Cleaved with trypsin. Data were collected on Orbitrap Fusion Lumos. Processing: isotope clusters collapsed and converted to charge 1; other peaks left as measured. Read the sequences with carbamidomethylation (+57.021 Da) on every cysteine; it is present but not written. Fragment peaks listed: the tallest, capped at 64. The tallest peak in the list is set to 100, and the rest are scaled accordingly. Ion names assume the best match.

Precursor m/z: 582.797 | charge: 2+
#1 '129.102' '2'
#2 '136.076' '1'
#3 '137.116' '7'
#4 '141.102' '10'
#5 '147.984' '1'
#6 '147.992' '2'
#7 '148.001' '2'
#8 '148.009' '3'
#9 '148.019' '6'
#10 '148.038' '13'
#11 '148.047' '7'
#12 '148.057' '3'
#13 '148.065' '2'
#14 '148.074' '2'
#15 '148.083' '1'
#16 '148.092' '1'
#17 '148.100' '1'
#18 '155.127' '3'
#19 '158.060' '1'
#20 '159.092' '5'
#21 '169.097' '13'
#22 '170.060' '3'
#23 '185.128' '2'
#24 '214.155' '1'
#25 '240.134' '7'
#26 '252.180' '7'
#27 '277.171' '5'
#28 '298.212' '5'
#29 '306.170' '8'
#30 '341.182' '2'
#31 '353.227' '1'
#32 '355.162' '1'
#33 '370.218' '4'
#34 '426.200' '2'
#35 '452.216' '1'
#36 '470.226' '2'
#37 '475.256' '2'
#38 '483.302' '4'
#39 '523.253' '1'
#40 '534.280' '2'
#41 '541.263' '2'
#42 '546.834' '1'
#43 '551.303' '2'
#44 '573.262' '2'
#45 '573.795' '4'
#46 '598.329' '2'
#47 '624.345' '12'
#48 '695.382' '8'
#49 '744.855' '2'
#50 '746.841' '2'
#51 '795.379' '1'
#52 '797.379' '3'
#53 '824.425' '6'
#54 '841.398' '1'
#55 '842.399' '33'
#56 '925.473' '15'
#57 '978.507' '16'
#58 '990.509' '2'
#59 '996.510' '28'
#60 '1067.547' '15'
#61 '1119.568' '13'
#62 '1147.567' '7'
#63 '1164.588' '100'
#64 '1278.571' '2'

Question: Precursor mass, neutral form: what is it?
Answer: Take the m/z, subtract 1.00728, multiply what remains by 2, and you get 1163.579 Da.

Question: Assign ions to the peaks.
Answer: y1-H2O (137.116), y1 (155.127), immonium W (159.092), b2-NH3 (306.170), y3 (370.218), y4 (483.302), p-H2O(2+) (573.795), y5 (598.329), b6 (795.379), y7 (842.399), y8 (978.507), p (1164.588)

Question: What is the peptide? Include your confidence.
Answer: WK[Label:13C(6)15N(2)]DEDISQK[Label:13C(6)15N(2)], probability 99%

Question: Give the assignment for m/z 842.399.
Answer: mz=842.399; ion=y7; description=the last 7 residues (DEDISQK), charge 1+

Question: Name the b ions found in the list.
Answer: b6.